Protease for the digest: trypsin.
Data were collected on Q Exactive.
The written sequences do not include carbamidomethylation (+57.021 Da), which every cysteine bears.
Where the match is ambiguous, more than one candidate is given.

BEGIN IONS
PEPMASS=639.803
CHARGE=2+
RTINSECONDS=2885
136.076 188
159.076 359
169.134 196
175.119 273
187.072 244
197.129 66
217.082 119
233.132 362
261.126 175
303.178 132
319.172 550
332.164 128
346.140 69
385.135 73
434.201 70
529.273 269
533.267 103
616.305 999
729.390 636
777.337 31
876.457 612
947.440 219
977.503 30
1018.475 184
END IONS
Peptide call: M[Oxidation]LAGLEDVN[Deamidated]SGR
Confidence in the match: 99%
Alternative assignments: none found
Modified residues: oxidation on M1 and deamidation on N9
Matched intensity: 35%
Peak annotations:
ion	m/z
y3	319.172
a2	233.132
y1	175.119
y9	947.440
y10	1018.475
b2	261.126
b3	332.164
y5	533.267
y4	434.201
b2-CH4SO	197.129
y7	777.337